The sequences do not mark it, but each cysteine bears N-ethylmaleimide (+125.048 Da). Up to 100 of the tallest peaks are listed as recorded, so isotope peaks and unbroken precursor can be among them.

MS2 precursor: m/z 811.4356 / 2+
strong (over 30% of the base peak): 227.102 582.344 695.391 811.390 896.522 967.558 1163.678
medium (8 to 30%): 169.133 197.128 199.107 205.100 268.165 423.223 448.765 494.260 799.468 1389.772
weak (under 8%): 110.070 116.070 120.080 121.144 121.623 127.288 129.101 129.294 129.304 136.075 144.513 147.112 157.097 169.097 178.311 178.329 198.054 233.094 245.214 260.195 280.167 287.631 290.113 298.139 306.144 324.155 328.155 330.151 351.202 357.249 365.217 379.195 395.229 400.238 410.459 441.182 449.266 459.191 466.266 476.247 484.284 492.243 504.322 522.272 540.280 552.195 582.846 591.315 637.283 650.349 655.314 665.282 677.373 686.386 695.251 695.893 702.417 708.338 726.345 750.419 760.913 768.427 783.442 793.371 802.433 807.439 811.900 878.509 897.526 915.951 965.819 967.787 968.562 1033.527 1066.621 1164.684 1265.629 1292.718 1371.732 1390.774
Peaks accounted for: 147.112 is y1 +K | 260.195 is y2 +L | 357.249 is y3 +P | 504.322 is y4 +F | 702.417 is y6 +PT | 799.468 is y7 +P | 400.238 is y7++ | 896.522 is y8 +P | 448.765 is y8++ | 967.558 is y9 +A | 484.284 is y9++ | 1066.621 is y10 +V | 1163.678 is y11 +P | 582.344 is y11++ | 1292.718 is y12 +E | 1389.772 is y13 +P | 695.391 is y13++ | 760.913 is y14++ +M | 233.094 is b2 +TM | 330.151 is b3 +P | 459.191 is b4 +E | 655.314 is b6 +PV | 726.345 is b7 +A | 1265.629 is b12 | 129.101 is y1-H2O | 878.509 is y8-H2O | 686.386 is y13-H2O++ | 441.182 is b4-H2O | 708.338 is b7-H2O | 205.100 is a2 | 802.433 is parent-H2O++ | 169.097 is int. AP | 169.133 is int. PV-CO | 197.128 is int. PV | 199.107 is int. PT | 227.102 is int. PE | 268.165 is int. PVA | 306.144 is int. PEP-H2O | 324.155 is int. PEP | 365.217 is int. PVAP | 423.223 is int. PEPV | 494.260 is int. PEPVA | 540.280 is int. PPPTF | 591.315 is int. PEPVAP | 120.080 is imm(F) | 449.266 is y8++ 13C | 582.846 is y11++ 13C | 695.893 is y13++ 13C | 897.526 is y8 13C | 968.562 is y9 13C | 1164.684 is y11 13C | 1390.774 is y13 13C
Proposed sequence: TMPEPVAPPPTFPLK (confident)
Formula: C77H120N16O20S | Calculated mass: 1620.8586 Da | Explained intensity: 87% | Neutral mass: 1620.857 Da | Residues whose order the peaks leave open: P10-T11

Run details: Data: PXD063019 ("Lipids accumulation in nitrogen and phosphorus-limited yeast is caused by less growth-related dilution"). The study covers Yarrowia lipolytica and Rhodotorula toruloides. The sample: strain: IFO0880; material: cells; method: label-free data-dependent acquisition, Orbitrap Fusion Lumos. The proteins underwent trypsin digestion. Fragmentation | HCD.